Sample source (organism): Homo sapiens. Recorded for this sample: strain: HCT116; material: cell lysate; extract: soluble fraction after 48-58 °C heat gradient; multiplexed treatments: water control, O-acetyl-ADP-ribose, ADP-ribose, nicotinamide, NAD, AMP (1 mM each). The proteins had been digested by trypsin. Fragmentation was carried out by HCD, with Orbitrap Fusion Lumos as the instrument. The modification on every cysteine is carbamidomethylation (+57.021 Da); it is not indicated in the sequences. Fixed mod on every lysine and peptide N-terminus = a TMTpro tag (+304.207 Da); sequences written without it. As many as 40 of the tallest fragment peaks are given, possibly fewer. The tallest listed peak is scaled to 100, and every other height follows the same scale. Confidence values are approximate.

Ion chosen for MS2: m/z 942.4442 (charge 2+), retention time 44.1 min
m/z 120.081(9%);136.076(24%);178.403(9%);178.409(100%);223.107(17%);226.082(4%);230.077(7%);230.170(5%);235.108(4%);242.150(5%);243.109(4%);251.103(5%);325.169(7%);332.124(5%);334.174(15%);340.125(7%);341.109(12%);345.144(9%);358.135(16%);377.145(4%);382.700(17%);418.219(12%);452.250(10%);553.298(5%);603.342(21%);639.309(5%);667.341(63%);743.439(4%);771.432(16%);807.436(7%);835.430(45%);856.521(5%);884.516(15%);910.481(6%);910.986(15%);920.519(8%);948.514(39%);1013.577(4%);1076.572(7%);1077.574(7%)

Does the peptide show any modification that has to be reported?
Yes - oxidation on M1.

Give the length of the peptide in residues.
Residue count: 13.

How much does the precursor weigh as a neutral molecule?
Subtract 1.00728 from the m/z and multiply the result by 2: 1882.874 Da.

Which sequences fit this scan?
* M[Oxidation]TNPAIQNDFSYY (prob. 0.99)

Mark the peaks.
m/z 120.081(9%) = F immonium;136.076(24%) = Y immonium;178.403(9%) = ?;178.409(100%) = ?;223.107(17%) = ?;226.082(4%) = ?;230.077(7%) = ?;230.170(5%) = ?;235.108(4%) = ?;242.150(5%) = ?;243.109(4%) = ?;251.103(5%) = ?;325.169(7%) = ?;332.124(5%) = ?;334.174(15%) = ?;340.125(7%) = ?;341.109(12%) = ?;345.144(9%) = y_2+;358.135(16%) = int(QND);377.145(4%) = int(NDF);382.700(17%) = ?;418.219(12%) = ?;452.250(10%) = b_1+;553.298(5%) = b_2+;603.342(21%) = b_3-CH4SO+;639.309(5%) = int(PAIQND);667.341(63%) = b_3+;743.439(4%) = ?;771.432(16%) = b_5-CH4SO+;807.436(7%) = a_5+;835.430(45%) = b_5+;856.521(5%) = ?;884.516(15%) = b_6-CH4SO+;910.481(6%) = ?;910.986(15%) = ?;920.519(8%) = a_6+;948.514(39%) = b_6+;1013.577(4%) = ?;1076.572(7%) = b_7+;1077.574(7%) = b_7+ 13C

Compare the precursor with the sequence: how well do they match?
The expected m/z is 942.4439, making the error +0.3 ppm.

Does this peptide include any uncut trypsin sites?
No, none.

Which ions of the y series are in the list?
y2.